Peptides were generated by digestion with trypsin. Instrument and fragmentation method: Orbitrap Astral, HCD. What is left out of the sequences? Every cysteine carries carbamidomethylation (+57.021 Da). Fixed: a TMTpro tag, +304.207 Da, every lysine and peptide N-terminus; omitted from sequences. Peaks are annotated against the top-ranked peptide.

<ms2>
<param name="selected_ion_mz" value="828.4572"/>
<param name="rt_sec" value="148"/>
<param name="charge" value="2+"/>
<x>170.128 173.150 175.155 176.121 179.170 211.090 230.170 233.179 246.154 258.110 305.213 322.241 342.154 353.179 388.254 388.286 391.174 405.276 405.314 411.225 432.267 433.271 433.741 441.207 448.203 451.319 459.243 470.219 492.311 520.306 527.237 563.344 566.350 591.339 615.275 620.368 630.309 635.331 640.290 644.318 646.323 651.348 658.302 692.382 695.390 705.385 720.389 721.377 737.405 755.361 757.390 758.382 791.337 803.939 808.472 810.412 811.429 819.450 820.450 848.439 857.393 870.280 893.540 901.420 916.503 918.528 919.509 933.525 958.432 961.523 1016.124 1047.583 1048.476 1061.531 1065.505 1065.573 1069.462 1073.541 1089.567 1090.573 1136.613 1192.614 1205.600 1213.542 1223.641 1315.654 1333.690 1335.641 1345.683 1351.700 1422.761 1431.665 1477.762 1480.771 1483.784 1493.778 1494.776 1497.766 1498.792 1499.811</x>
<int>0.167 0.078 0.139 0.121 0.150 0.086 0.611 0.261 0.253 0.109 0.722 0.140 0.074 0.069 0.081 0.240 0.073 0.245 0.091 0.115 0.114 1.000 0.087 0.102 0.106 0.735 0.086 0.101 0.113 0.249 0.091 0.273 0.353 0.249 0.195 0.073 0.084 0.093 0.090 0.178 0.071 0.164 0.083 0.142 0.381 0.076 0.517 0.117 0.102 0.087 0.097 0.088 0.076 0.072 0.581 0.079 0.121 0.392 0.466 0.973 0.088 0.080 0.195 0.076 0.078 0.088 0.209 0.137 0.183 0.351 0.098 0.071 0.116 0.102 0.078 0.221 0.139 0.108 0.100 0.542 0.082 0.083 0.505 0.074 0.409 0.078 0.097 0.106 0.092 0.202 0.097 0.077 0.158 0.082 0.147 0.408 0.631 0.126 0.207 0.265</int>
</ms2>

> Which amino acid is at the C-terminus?
The residue is lysine (K).

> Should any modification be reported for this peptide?
No, none to report.

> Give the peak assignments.
internal EQ at 258.110, whole tag at 305.213, a1 at 405.276, b1 at 433.271, y1 at 451.319, a2 at 492.311, b2 at 520.306, a3 at 563.344, y2 at 566.350, b3 at 591.339, y3 at 695.390, b4 at 720.389, y4 at 808.472, parent-H2O^2 at 819.450, a5 at 820.450, b5 at 848.439, y5-H2O at 918.528, y5-NH3 at 919.509, a6 at 933.525, b6 at 961.523, y6-H2O at 1047.583, y6 at 1065.573, b7-NH3 at 1073.541, b7 at 1090.573, y7 at 1136.613, b8 at 1205.600, y8 at 1223.641

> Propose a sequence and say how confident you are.
QSAEQLEDK [very strong, 99%]

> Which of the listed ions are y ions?
y1, y2, y3, y4, y6, y7 and y8.